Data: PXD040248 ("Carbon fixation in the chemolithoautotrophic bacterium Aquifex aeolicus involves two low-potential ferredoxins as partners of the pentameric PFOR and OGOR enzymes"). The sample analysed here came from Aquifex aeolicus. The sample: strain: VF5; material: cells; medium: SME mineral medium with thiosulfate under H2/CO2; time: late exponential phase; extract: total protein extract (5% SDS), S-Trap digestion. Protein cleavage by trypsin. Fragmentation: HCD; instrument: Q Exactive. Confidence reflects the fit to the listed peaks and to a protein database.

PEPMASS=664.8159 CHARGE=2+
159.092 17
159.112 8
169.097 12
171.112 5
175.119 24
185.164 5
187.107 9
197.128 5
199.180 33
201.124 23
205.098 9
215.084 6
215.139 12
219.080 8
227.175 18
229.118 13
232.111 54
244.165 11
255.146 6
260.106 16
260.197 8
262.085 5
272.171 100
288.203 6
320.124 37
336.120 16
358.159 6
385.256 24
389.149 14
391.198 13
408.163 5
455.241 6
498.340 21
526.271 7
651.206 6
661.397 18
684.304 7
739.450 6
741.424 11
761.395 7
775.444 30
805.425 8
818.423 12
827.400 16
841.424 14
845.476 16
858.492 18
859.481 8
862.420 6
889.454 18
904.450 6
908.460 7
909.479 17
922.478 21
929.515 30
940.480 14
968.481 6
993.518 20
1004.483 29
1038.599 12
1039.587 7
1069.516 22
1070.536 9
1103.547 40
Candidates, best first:
1) DGYAM(+15.99)NYLIPR: 99%
Elemental formula: C59H89N15O18S | Explained intensity: 34% | Bond coverage: 8 of 10 | Protein match: Large ribosomal subunit protein bL9 (rplI, O67830) | Protein positions: 23-33 | Organism: Aquifex aeolicus | Measured neutral mass: 1327.617 Da | Stretches of unproven order: D1-Y3
Annotated peaks:
- 272.171: y2
- 775.444: y6
- 929.515: y8-CH4SO
- 175.119: y1
- 385.256: y3
- 922.478: y7
- 498.340: y4
- 993.518: y8
- 661.397: y5
- 336.120: b3
- 389.149: b4-H2O
- 391.198: int(NYL)
- 255.146: y2-NH3
- 651.206: b6-NH3